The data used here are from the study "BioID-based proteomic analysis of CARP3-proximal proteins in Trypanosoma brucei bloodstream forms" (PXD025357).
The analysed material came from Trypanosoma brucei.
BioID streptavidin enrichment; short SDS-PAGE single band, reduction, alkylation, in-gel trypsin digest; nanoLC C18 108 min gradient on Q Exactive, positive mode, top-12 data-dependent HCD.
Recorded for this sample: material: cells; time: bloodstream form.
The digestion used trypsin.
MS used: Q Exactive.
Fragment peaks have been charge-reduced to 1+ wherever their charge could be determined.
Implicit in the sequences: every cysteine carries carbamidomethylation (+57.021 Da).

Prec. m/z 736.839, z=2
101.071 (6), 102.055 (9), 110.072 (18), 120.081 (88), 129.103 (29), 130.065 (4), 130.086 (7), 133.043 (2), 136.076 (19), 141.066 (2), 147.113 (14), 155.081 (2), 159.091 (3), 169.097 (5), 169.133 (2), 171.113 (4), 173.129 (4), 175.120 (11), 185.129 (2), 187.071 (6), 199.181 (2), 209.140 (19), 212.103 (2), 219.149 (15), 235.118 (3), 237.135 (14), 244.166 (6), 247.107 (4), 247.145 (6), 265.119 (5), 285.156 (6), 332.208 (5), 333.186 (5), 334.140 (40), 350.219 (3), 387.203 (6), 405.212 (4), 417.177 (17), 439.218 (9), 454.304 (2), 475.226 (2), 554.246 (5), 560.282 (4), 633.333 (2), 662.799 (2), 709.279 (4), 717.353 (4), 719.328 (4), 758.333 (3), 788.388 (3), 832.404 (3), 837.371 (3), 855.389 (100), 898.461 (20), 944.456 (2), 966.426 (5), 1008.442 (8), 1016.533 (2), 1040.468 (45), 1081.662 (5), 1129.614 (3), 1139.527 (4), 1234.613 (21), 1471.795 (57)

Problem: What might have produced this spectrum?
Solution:
1) ADFVGQPGFDYEK [0.99]

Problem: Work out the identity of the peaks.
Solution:
imm(Q)	101.071
imm(E)	102.055
imm(F)	120.081
y1-H2O	129.103
y1-NH3	130.086
imm(Y)	136.076
y1	147.113
int PG	155.081
b2	187.071
int FV-CO	219.149
int FV	247.145
int VGQ	285.156
b3	334.140
int PGFD	417.177
y3	439.218
y4	554.246
int PGFDYE	709.279
y6	758.333
y7-H2O	837.371
y7	855.389
y8-NH3	966.426
y9	1040.468
y10	1139.527